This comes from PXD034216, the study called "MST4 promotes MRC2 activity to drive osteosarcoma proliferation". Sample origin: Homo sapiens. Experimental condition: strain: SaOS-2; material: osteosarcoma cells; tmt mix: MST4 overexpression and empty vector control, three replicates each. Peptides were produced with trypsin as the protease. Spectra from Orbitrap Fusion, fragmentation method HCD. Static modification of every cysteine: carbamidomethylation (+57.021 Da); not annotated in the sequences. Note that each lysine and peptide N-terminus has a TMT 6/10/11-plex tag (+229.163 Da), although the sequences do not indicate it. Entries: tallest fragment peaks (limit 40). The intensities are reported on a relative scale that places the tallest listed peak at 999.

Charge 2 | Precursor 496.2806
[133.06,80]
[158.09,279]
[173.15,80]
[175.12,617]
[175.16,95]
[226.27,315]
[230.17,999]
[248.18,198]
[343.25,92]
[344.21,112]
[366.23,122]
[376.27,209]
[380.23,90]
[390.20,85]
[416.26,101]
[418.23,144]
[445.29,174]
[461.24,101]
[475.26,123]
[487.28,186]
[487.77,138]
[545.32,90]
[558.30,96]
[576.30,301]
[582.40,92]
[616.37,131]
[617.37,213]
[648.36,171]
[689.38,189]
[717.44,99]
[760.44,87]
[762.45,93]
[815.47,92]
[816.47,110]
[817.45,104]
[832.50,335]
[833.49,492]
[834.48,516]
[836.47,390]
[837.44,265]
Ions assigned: 175.12 -> y1+, 416.26 -> y4+, 648.36 -> y6+, 344.21 -> b1+, 475.26 -> b2+, 576.30 -> b3+, 689.38 -> b4+, 760.44 -> b5+, 817.45 -> b6+, 158.09 -> y1-NH3+, 558.30 -> b3-H2O+, 487.28 -> precursor-H2O++, 487.77 -> precursor-NH3++, 230.17 -> cleaved tag
Suggested sequence: NMTLAGR
ID confidence: 98%
Also possible: none close
PTMs: only the fixed ones | Formula: C38[13C]4H75N12[15N]O12S | Monoisotopic mass: 990.5483 Da | Precursor mass error: -1.7 ppm | Cleavages seen: 6 of 6 | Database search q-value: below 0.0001 | Observed mass: 990.547 Da | Order not shown by the fragments: none